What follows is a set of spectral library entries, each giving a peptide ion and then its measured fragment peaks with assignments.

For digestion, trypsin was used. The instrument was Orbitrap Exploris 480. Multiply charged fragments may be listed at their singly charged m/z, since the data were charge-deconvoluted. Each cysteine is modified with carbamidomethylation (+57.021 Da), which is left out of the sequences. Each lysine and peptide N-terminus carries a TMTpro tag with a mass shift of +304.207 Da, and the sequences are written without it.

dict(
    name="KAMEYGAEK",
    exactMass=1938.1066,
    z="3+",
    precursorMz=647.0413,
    peaks=[(1811.980, 4), (1783.985, 100), (1779.973, 19), (1657.863, 1), (1635.898, 5), (1632.864, 3), (1629.870, 71), (1621.839, 8), (1619.839, 8), (1613.858, 1), (1611.842, 3), (1554.825, 6), (1489.804, 6), (1333.671, 4), (1290.720, 1), (1288.720, 4, "b6"), (1206.639, 2), (1203.606, 7), (1202.615, 2), (1138.680, 2), (1137.639, 2), (1076.577, 5), (1068.633, 16, "b4"), (1001.525, 3), (914.511, 3), (913.511, 3), (912.511, 2), (883.484, 3), (877.987, 1), (871.483, 7, "y5"), (855.979, 8), (808.553, 6, "b2"), (801.415, 3), (785.470, 2), (708.420, 14, "y4"), (680.882, 3), (666.883, 2), (643.348, 2), (633.388, 3, "y3-H2O"), (616.352, 2, "b5^2+"), (582.393, 5), (580.359, 2, "y2"), (555.343, 7), (541.343, 2), (507.318, 2), (505.826, 2), (470.802, 4), (451.319, 12, "y1"), (388.286, 3), (369.260, 4, "b1^2+"), (365.693, 5), (356.688, 3), (305.213, 12, "whole tag"), (295.194, 4), (257.618, 2), (248.193, 3), (233.180, 4), (230.170, 21), (227.076, 7), (177.135, 2), (175.156, 3), (174.152, 2), (159.091, 9), (147.113, 2)]
)
Est. probability: 99%

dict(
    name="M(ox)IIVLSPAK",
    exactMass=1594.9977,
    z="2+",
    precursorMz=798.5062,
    peaks=[(1623.518, 16), (1532.003, 58), (1376.888, 31), (1335.889, 11), (998.906, 13), (977.606, 10, "b6"), (913.601, 11, "b6-CH4SO"), (853.012, 11), (826.573, 11, "b5-CH4SO"), (819.524, 13, "y5"), (720.430, 11), (713.490, 25, "b4-CH4SO"), (706.441, 28, "y4"), (705.951, 11), (678.418, 16, "b3"), (619.408, 92, "y3"), (614.419, 23, "b3-CH4SO"), (565.334, 12, "b2"), (501.337, 14, "b2-CH4SO"), (452.249, 11, "b1"), (451.319, 30, "y1"), (387.394, 9), (379.834, 9), (310.852, 9), (305.214, 23, "whole tag"), (276.148, 10), (247.838, 10), (247.305, 9), (230.170, 25), (227.083, 100), (227.072, 11), (223.515, 8), (222.126, 10), (220.753, 9), (213.299, 10), (162.971, 9), (117.941, 16)]
)
Est. probability: 99%

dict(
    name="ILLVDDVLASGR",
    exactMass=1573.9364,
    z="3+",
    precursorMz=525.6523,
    peaks=[(1238.674, 2), (988.757, 2), (973.585, 37, "b6"), (955.571, 4, "b6-H2O"), (931.480, 5, "y9"), (832.413, 32, "y8"), (767.921, 2), (748.522, 2), (743.533, 5, "b4"), (717.388, 14, "y7"), (656.325, 3), (644.465, 100, "b3"), (616.468, 5, "a3"), (602.360, 15, "y6"), (581.958, 2), (564.401, 5), (531.381, 96, "b2"), (518.472, 2), (503.291, 73, "y5"), (451.318, 11), (418.297, 48, "b1"), (390.302, 6, "a1"), (390.208, 47, "y4"), (373.181, 6, "y4-NH3"), (372.270, 2), (355.171, 4), (330.128, 12, "int. VDD"), (327.673, 2), (323.224, 6), (322.736, 3), (319.171, 19, "y3"), (305.213, 12, "whole tag"), (302.145, 8, "y3-NH3"), (302.132, 2), (279.077, 2), (277.271, 2), (241.190, 2), (232.140, 5, "y2"), (231.060, 3, "int. DD"), (230.170, 4), (227.077, 16), (215.114, 4, "y2-NH3"), (215.102, 7, "int. VD"), (213.159, 4, "int. LV"), (187.107, 8, "int. VD-CO"), (185.164, 2, "int. LV-CO"), (185.128, 4, "int. LA"), (175.118, 9, "y1"), (158.092, 11, "y1-NH3"), (136.075, 5), (121.099, 5), (120.080, 7), (116.070, 3), (110.070, 2)]
)
Est. probability: 99%

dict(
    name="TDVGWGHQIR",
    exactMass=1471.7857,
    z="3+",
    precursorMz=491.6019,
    peaks=[(982.560, 44), (853.440, 21, "y7"), (827.435, 34), (826.439, 11), (825.433, 7), (823.426, 9), (822.423, 4), (796.419, 8, "y6"), (779.393, 8, "y6-NH3"), (773.289, 58), (772.289, 21), (755.279, 16), (754.280, 7), (709.381, 9), (677.377, 29, "b4"), (664.425, 3), (641.408, 3), (620.356, 8, "b3"), (610.340, 48, "y5"), (580.340, 5), (553.319, 15, "y4"), (521.287, 60, "b2"), (514.231, 9), (477.259, 3), (451.319, 5), (427.724, 3), (418.297, 3), (416.260, 14, "y3"), (394.781, 3), (348.256, 7), (323.224, 24), (323.145, 4, "int. GHQ"), (320.225, 6), (305.673, 6, "y5^2+"), (305.214, 10, "whole tag"), (288.202, 5, "y2"), (277.163, 9, "y4^2+"), (274.187, 14), (232.176, 3), (230.170, 10), (227.084, 10), (216.112, 3), (212.021, 14), (210.025, 100), (195.087, 7), (194.010, 4), (192.998, 9), (192.014, 22), (178.053, 7), (176.019, 3), (175.118, 27, "y1"), (167.118, 6), (167.092, 6), (160.042, 6), (159.091, 52, "imm. W"), (158.092, 4, "y1-NH3"), (150.988, 3), (150.092, 5), (148.085, 3), (146.993, 4), (123.988, 18), (121.972, 5), (115.021, 12), (110.071, 18, "imm. H")]
)
Est. probability: 99%

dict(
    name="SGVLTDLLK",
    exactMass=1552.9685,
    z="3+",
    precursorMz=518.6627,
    peaks=[(1503.491, 3), (1264.504, 3), (1041.698, 3), (990.564, 5), (877.492, 58, "b6"), (784.565, 3), (696.406, 3), (692.461, 22), (677.488, 3, "y3"), (675.435, 21), (661.419, 35, "b4"), (657.425, 7), (618.412, 23), (609.992, 3), (588.401, 5), (564.403, 68, "y2"), (548.335, 100, "b3"), (531.380, 14), (520.340, 21, "a3"), (460.497, 3), (451.318, 89, "y1"), (449.266, 23, "b2"), (418.297, 53), (392.246, 7, "b1"), (390.303, 12), (388.288, 3), (381.737, 5), (372.731, 12), (359.717, 3), (345.119, 6), (331.915, 3), (328.092, 6), (323.225, 4), (312.155, 4), (305.213, 17, "whole tag"), (300.705, 8), (269.087, 49), (252.061, 50), (251.076, 3), (230.171, 20), (227.079, 21), (225.260, 3), (224.066, 4), (217.081, 5, "int. TD"), (213.065, 48), (201.123, 5), (197.128, 7), (191.118, 2), (189.087, 3, "int. TD-CO"), (185.070, 41), (159.091, 3), (124.957, 3), (120.080, 13), (110.071, 3)]
)
Est. probability: 99%